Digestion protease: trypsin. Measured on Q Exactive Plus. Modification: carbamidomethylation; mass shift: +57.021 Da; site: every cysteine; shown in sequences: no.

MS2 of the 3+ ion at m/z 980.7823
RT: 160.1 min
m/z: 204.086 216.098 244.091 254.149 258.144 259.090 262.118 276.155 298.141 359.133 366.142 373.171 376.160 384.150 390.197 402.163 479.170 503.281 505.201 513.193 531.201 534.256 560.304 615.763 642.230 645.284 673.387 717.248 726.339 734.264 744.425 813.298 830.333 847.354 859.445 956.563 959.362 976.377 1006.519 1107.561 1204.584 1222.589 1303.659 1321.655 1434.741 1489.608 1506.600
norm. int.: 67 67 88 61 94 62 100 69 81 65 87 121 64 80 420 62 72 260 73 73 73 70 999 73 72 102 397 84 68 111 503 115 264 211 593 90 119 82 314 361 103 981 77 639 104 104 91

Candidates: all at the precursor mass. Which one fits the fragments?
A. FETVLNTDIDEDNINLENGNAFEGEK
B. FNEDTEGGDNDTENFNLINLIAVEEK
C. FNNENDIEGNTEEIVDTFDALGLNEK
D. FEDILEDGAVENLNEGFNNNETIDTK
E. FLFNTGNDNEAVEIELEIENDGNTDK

FNNENDIEGNTEEIVDTFDALGLNEK, labeled C. Matched ions (b and y): 1 for A, 2 for B, 18 for C, 0 for D and 1 for E.

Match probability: 0.99
What each peak is: int(NT) at 216.10, int(NE) at 244.09, y2-H2O at 258.14, int(EE) at 259.09, b2 at 262.12, y2 at 276.16, b3-NH3 at 359.13, y3-NH3 at 373.17, b3 at 376.16, y3 at 390.20, int(EGNT) at 402.16, y4 at 503.28, b4 at 505.20, y5 at 560.30, y6 at 673.39, b6-NH3 at 717.25, b6 at 734.26, y7 at 744.43, b7-NH3 at 830.33, b7 at 847.35, y8 at 859.45, b8-NH3 at 959.36, y9 at 1006.52, y10 at 1107.56, y11-H2O at 1204.58, y11 at 1222.59, y12-H2O at 1303.66, y12 at 1321.66, y13 at 1434.74, b13 at 1506.60